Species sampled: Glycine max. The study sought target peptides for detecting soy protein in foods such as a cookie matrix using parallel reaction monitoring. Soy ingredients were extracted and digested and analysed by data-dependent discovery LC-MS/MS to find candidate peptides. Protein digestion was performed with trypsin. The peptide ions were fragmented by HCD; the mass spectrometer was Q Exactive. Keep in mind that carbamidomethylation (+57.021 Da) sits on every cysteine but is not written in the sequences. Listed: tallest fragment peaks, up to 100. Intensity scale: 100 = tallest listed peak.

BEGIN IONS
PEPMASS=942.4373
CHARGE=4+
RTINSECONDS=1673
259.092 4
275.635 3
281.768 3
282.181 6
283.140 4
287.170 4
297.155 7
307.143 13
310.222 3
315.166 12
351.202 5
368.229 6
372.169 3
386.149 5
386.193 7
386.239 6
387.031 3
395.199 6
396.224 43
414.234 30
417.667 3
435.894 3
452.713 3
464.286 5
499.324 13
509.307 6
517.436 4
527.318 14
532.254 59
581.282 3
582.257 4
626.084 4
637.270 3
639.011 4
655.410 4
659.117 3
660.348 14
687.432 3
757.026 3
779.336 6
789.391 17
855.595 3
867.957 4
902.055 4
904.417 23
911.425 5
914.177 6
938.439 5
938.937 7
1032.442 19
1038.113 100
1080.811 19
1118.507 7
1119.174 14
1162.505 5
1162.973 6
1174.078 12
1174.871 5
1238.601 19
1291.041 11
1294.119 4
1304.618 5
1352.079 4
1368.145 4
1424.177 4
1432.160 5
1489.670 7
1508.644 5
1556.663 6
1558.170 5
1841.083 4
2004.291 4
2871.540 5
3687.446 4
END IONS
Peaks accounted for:
- 259.092: internal EE
- 287.170: a4
- 297.155: b4-H2O
- 307.143: y2
- 315.166: b4
- 386.149: internal PQC
- 386.193: y6-H2O²⁺
- 386.239: a5
- 395.199: y6²⁺
- 396.224: b5-H2O
- 414.234: b5
- 452.713: y7²⁺
- 499.324: a6
- 509.307: b6-H2O
- 527.318: b6
- 532.254: y4
- 637.270: y10-H2O²⁺
- 655.410: b7
- 660.348: y5
- 789.391: y6
- 867.957: b16²⁺
- 904.417: y7
- 1038.113: y25³⁺
- 1080.811: y26³⁺
- 1118.507: y27³⁺
- 1162.505: y9
- 1174.078: b21²⁺
- 1238.601: b22²⁺
- 1294.119: b23-H2O²⁺
- 1432.160: b25²⁺
- 1489.670: b26²⁺
- 1556.663: y25²⁺
Best match: GGLSVIKPPTDEQQQRPQEEEEEEEDEKPQCK
Confidence: 90%
Next best: nothing close
Modified residues: only the fixed ones; Elemental formula: C155H248N44O63S; Calculated monoisotopic mass: 3765.7276 Da; Bond coverage: 13 of 31; Source protein: Glycinin G1 (GY1, P04776); Residues: 260-291; Neutral mass: 3765.720 Da